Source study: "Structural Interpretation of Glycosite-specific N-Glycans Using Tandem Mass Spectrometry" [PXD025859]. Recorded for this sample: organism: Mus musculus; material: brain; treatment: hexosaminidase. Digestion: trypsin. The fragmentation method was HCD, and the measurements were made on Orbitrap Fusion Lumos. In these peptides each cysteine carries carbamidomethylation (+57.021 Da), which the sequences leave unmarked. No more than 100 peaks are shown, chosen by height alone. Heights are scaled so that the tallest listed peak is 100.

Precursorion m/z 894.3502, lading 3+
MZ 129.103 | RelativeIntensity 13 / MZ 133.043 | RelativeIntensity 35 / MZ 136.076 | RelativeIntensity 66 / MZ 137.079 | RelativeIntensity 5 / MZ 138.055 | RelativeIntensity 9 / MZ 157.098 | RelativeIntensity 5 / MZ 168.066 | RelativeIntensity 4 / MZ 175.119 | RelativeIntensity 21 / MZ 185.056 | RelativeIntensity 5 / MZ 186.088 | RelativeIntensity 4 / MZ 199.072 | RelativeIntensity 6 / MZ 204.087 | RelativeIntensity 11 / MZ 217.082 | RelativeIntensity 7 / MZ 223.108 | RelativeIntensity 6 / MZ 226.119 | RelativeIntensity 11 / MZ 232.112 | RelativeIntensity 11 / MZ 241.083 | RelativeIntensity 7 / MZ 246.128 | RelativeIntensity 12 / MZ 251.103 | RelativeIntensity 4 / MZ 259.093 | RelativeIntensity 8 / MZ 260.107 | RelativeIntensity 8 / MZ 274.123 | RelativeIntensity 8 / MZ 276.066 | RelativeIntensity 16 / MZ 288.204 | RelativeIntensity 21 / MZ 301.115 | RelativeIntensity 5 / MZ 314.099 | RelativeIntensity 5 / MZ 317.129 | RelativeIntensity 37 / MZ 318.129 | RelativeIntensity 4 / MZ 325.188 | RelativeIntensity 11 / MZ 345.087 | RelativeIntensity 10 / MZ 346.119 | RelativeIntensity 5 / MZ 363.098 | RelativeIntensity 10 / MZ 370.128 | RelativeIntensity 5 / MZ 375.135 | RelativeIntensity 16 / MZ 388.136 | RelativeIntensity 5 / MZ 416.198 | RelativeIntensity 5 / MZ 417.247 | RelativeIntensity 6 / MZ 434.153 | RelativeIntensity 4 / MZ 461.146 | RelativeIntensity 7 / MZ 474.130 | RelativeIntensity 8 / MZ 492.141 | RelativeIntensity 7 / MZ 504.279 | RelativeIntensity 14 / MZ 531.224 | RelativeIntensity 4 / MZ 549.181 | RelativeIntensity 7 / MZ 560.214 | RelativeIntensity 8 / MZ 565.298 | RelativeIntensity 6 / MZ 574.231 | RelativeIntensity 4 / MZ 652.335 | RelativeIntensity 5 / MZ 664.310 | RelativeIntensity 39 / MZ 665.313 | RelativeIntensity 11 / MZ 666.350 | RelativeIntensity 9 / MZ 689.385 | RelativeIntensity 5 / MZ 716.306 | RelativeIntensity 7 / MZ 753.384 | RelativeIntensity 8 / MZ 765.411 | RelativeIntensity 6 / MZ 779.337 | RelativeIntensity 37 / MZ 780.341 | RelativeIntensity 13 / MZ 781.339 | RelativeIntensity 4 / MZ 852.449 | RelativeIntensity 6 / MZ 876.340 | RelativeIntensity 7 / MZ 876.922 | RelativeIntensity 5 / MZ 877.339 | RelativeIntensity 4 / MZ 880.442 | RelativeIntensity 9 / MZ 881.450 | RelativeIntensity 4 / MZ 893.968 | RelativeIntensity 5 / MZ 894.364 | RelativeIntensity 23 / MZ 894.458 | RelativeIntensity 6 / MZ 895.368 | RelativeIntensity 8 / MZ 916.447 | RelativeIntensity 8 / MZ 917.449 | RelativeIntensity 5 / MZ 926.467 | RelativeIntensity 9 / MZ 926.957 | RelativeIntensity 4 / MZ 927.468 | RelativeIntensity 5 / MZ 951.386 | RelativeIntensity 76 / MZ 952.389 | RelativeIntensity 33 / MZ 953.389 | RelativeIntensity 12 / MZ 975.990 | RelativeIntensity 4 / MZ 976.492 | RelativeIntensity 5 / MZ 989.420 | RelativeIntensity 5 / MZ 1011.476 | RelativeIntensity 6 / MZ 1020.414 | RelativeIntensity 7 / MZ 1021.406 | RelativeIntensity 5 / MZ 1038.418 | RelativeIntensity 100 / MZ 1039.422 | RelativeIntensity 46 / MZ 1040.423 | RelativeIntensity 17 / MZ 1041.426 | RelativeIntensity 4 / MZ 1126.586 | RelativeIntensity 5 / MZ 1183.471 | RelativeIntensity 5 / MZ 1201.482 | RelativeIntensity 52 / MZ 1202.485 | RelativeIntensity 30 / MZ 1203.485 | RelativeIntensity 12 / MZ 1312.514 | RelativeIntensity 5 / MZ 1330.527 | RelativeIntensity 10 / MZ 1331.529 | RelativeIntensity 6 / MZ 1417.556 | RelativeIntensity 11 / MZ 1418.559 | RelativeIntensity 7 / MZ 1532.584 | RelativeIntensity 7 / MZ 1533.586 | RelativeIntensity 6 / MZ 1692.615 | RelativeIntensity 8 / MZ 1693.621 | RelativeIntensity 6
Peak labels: 175.119 y1, 288.204 y2, 417.247 y3, 504.279 y4, 664.310 y5, 779.337 y6, 951.386 y8, 1038.418 y9, 1201.482 y10, 1330.527 y11, 1417.556 y12, 1532.584 y13, 1692.615 y14, 1312.514 y22^2, 157.098 b2, 317.129 b3, 416.198 b4, 531.224 b5, 716.306 b7, 876.340 b8, 989.420 b9, 1020.414 y9-H2O, 1183.471 y10-H2O, 129.103 a2, 186.088 GQ internal, 199.072 SE-H2O internal, 217.082 SE internal, 223.108 YS-CO internal, 232.112 VC-CO internal, 246.128 CI-CO internal, 251.103 YS internal, 260.107 VC internal, 274.123 CI internal, 276.066 CD internal, 301.115 DGQ internal, 345.087 CDS-H2O internal, 346.119 GQC internal, 363.098 CDS internal, 375.135 CVD internal, 434.153 CIC internal, 461.146 DGQC internal, 492.141 CDSE internal, 549.181 CICD internal, 133.043 imm C(cam), 136.076 imm Y, 137.079 imm Y M+1, 318.129 b3 M+1, 665.313 y5 M+1, 780.341 y6 M+1, 781.339 y6 M+2, 877.339 b8 M+1, 952.389 y8 M+1, 953.389 y8 M+2, 1039.422 y9 M+1, 1040.423 y9 M+2, 1041.426 y9 M+3, 1202.485 y10 M+1, 1203.485 y10 M+2, 1331.529 y11 M+1, 1418.559 y12 M+1, 1533.586 y13 M+1, 1693.621 y14 M+1
Peptide candidates: {"GVCVDGQCICDSEYSGDDCSELR": "very strong, 99%"}
Modifications: only the fixed ones | Chemical formula: C103H161N31O45S4 | Share of listed intensity explained: 79% | Cleavages seen: 20 of 22 | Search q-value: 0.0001 | Neutral mass: 2680.029 Da | Order taken from the database: G6-Q7, G16-D17
Probable co-eluting peptide: TERPVNSAALSPNYDHVVLGGGQEAMDVTTTSTR/4 at m/z 894.19, with 565.298 y5, 765.411 y7, 880.442 y8, 926.467 b9, 1011.476 y9, 1126.586 b11